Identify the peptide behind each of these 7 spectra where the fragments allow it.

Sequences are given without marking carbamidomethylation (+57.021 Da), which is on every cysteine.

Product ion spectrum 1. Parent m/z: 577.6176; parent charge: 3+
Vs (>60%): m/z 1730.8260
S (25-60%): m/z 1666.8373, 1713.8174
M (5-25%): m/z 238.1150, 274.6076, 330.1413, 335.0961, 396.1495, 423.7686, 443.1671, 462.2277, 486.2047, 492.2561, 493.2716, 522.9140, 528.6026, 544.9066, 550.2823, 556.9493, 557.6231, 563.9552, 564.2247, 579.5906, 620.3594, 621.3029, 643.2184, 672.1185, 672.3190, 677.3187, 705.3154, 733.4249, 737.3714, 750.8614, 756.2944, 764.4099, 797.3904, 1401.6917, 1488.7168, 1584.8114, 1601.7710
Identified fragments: none
Proposed peptide: unidentified
Neutral mass: 1729.831 Da

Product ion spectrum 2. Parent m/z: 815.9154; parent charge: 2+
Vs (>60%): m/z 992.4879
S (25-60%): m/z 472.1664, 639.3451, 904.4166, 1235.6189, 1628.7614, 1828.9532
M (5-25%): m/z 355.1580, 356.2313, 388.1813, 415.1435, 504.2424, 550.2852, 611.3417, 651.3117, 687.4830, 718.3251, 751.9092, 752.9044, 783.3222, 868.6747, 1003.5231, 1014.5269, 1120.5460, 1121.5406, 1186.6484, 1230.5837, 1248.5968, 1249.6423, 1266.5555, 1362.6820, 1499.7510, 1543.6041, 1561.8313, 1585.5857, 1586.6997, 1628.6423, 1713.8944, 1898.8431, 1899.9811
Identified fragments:
  504.2424 y4+
  651.3117 y5+
  992.4879 y8+
  1120.5460 y10+
  1248.5968 y11+
  639.3451 b7+
  718.3251 internal PPFFNN(deam)
  1121.5406 y10+ iso1
Proposed peptide: TPAIQGAPPFFNN(deam)QK - 0.25 or TPAIQGAPPFFN(deam)NQK - 0.25 or TPAIQGAPPFFNNQ(deam)K - 0.05
Neutral mass: 1629.816 Da

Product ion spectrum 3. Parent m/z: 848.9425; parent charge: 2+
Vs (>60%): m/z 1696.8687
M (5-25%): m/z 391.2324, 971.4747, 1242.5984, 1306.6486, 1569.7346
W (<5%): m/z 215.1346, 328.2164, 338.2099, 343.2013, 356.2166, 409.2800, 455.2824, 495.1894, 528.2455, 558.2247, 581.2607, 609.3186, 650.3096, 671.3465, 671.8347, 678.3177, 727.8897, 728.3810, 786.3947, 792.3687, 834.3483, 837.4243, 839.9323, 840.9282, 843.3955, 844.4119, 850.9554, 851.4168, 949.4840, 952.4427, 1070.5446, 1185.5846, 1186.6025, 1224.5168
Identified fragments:
  391.2324 y3+
  528.2455 y4+
  971.4747 y9+
  1070.5446 y10+
  1185.5846 y11+
  1242.5984 y12+
  671.3465 y13++
  727.8897 y14++
  356.2166 b3+
  455.2824 b4+
  1306.6486 b13+
  338.2099 b3-H2O+
  609.3186 b6-H2O+
  839.9323 prec-H2O++
  1696.8687 prec+
Proposed peptide: EILVGDVGATITDPFK with a sodium ion in place of a proton (+21.982 Da); the site is not settled - 0.90
Neutral mass: 1695.870 Da

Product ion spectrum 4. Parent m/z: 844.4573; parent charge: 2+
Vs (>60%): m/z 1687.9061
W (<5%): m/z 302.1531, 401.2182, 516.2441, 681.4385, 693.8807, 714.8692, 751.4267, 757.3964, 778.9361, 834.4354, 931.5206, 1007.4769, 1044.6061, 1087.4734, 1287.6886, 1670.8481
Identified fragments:
  681.4385 y7+
  931.5206 y9+
  1044.6061 y10+
  1287.6886 y12+
  693.8807 y13++
  778.9361 y15++
  302.1531 b3+
  401.2182 b4+
  516.2441 b5+
  757.3964 b7+
  1007.4769 b9+
  1687.9061 prec+
Proposed peptide: MGLVDQLVEPLGPGIK + a sodium ion in place of a proton (+21.982 Da) (site open) - 0.40
Neutral mass: 1686.900 Da

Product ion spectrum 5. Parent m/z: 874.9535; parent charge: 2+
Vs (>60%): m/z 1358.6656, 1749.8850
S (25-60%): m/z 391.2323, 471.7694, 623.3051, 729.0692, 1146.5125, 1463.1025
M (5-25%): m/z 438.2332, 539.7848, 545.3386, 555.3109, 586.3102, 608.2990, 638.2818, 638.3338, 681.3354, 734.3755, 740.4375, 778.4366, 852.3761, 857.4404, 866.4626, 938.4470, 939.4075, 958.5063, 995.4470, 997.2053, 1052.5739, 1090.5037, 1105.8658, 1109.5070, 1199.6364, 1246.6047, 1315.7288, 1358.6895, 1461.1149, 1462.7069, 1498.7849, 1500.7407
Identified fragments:
  391.2323 y3+
  740.4375 y6+
  1498.7849 y13+
  608.2990 b5+
  1146.5125 b10+
  623.3051 b11++
  1358.6656 b12+
Proposed peptide: HLLEDNSEAHVLLMK - 0.35
Neutral mass: 1747.892 Da

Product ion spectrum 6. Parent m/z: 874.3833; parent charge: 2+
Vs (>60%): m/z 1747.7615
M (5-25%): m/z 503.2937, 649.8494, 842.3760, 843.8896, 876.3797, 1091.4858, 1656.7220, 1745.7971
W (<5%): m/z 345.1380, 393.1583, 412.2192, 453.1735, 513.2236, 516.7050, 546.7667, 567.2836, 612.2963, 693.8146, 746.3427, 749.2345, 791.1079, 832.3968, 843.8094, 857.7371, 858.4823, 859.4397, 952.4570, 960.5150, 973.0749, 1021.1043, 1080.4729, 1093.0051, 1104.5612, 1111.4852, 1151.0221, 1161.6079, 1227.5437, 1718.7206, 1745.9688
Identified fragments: none
Proposed peptide: no reliable match
Neutral mass: 1746.752 Da

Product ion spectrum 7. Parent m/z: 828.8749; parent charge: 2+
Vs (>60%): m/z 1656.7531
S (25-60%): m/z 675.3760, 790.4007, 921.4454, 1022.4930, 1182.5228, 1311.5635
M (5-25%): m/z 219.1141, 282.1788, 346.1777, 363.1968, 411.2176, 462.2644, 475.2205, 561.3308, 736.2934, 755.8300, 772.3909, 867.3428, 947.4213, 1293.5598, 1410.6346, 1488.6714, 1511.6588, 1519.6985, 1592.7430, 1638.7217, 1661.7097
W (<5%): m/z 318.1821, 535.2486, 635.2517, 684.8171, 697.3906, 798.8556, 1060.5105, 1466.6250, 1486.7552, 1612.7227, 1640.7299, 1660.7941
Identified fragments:
  363.1968 y3+
  462.2644 y4+
  561.3308 y5+
  675.3760 y6+
  790.4007 y7+
  921.4454 y8+
  1022.4930 y9+
  1182.5228 y10+
  1311.5635 y11+
  1410.6346 y12+
  346.1777 b3+
  475.2205 b4+
  635.2517 b5+
  736.2934 b6+
  867.3428 b7+
  772.3909 y7-H2O+
  1293.5598 y11-H2O+
  282.1788 b3-CH4SO+
  219.1141 a2+
  318.1821 a3+
Proposed peptide: M(ox)VVECTMN(deam)NVVSTR - 0.98
Mods: oxidation on M1 and deamidation on N8
Monoisotopic mass: 1655.7317 Da
Cleavages seen: 10 of 13
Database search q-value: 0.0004
Neutral mass: 1655.735 Da
Order not fixed by the main ion series: M1-V2, S12-R14

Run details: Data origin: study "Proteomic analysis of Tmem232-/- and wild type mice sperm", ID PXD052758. The biological source of the sample is Mus musculus. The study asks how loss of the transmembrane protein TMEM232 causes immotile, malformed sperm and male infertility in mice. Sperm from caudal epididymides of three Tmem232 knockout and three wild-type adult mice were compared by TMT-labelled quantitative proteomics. Peptides were generated by digestion with trypsin. Run on timsTOF Pro. Processing: isotope clusters collapsed and converted to charge 1; other peaks left as measured.